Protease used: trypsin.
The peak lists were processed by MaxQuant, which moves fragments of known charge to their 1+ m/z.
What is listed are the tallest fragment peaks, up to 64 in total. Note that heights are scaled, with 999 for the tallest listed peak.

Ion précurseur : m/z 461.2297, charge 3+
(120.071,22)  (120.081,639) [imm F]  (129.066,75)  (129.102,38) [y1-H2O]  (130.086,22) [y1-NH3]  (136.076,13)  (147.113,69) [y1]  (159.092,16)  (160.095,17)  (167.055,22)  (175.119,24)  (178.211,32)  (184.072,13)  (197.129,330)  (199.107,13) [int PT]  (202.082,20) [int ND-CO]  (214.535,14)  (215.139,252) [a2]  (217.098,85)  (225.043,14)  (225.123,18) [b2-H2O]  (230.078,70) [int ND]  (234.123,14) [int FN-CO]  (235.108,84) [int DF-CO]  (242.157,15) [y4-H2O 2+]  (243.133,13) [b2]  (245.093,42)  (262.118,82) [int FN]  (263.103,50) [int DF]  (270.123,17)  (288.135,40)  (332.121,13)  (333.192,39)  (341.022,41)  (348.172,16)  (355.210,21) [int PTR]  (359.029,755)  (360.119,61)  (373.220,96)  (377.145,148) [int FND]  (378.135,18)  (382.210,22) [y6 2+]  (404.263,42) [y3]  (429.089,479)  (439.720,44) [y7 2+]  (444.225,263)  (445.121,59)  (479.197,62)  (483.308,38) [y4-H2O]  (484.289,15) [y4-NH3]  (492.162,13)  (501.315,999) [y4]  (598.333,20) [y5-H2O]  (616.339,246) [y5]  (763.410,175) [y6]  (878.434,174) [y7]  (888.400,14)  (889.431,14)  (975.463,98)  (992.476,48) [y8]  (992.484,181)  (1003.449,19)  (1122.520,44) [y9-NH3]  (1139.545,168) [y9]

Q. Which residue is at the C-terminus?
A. It is lysine (K).

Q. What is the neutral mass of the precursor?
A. Neutral mass: 1380.667 Da; formula: (m/z − 1.00728) × 3.

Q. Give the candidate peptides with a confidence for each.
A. EIFNDFDPTRK (prob. 0.99)

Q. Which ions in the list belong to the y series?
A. y1, y3, y4, y5, y6, y7, y8 and y9.

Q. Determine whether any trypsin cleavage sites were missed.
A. After R10; 1 in total.

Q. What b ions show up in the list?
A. b2.

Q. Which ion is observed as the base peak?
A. The peak at m/z 501.315 comes from y4, that is, the last 4 residues (PTRK), charge 1+.